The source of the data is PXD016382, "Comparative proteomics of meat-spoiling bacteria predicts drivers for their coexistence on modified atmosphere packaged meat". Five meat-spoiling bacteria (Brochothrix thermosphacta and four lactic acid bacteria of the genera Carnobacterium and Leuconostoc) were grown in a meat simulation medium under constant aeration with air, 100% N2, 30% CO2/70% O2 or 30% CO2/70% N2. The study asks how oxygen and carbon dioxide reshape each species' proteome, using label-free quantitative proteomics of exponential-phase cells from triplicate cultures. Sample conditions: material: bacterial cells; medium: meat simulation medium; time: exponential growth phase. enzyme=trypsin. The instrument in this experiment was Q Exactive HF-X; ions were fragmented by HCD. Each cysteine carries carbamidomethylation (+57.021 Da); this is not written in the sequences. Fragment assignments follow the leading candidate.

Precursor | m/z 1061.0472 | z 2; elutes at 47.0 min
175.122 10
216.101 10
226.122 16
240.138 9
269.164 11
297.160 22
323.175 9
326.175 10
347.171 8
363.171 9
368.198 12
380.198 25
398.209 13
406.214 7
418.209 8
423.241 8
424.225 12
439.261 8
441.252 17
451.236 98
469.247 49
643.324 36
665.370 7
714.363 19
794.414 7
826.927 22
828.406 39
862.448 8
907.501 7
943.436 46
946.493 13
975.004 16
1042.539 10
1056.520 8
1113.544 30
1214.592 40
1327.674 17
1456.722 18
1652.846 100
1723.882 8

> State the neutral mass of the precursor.
2120.080 Da, calculated as (m/z − 1.00728) × 2.

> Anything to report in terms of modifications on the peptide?
Yes, record deamidation on N14.

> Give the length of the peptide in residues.
Length: 22 residues.

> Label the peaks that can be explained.
175.12	y1+
226.12	PQ internal
240.14	PAA internal
297.16	APQ internal
326.18	PVE internal
347.17	y3+
368.20	APQA internal
380.20	b5-H2O+
398.21	b5+
418.21	y4+
439.26	PVEI internal
441.25	a6+
451.24	b6-H2O+
469.25	b6+
643.32	y6+
665.37	b8+
714.36	y7+
794.41	b9+
826.93	y16++
828.41	y8+
862.45	y17++
907.50	b10+
943.44	y9+
946.49	y19++
975.00	y20++
1056.52	y10+
1113.54	y11+
1214.59	y12+
1327.67	y13+
1456.72	y14+
1652.85	y16+
1723.88	y17+

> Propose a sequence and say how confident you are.
TAGPAAPVEITGLN[Deamidated]NAPQAGDR
Conf.: very high

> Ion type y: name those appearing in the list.
y1, y3, y4, y6, y7, y8, y9, y10, y11, y12, y13, y14, y16, y17, y19 and y20.

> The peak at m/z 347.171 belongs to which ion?
m/z 347.171 is due to y3+, that is, the last 3 residues (GDR), charge 1+.